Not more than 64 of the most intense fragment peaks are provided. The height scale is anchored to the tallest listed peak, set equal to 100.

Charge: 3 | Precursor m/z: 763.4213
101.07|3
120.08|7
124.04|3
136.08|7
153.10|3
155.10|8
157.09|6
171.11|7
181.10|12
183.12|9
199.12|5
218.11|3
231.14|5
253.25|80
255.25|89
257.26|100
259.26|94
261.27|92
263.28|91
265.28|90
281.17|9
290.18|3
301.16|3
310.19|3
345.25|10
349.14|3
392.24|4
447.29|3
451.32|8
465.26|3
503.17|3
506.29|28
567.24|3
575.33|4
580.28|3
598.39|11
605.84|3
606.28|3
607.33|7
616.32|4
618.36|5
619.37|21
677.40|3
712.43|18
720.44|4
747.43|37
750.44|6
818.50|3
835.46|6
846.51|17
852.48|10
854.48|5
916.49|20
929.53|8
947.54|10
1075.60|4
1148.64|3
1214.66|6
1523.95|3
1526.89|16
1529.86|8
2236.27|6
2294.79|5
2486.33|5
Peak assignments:
m/z 101.07: immonium Q
m/z 120.08: immonium F
m/z 392.24: b1
m/z 451.32: y1
m/z 506.29: b2
m/z 598.39: y2
m/z 607.33: y8++
m/z 619.37: b3
m/z 712.43: y3
m/z 747.43: b4
m/z 835.46: y12++
m/z 846.51: b5
m/z 852.48: y5-CH4SO
m/z 916.49: y5
m/z 929.53: b6-H2O
m/z 947.54: b6
m/z 1075.60: b7
Rank 1: (+304.21)-SNLQVTQPTVGM(+15.99)NFK(+304.21)
Confidence: 0.99
Not ruled out: nothing close
Mods: a TMTpro tag on the N-terminus, oxidation on M12 and a TMTpro tag on K15; Formula: C88[13C]14H168N22[15N]4O30S; Share of listed intensity explained: 21%; Bonds covered: 11 of 14; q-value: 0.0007; Precursor neutral mass: 2287.242 Da; Termini: one end was not made by the enzyme; Residues the ladder does not order: P8-V10, G11-M12

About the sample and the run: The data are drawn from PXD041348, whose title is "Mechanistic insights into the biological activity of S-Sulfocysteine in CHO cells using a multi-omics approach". Taxonomy: Cricetulus griseus. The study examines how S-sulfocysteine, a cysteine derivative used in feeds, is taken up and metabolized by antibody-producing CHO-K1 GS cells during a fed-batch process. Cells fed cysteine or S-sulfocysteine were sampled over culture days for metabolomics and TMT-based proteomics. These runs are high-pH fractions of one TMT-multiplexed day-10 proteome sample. Sample conditions: run type: fraction series; strain: CHO-K1 GS; material: cells; extract: tryptic peptides, high pH reversed-phase fraction; fraction: fraction 4. Peptides were generated by digestion with trypsin. The measurements were made on timsTOF Pro.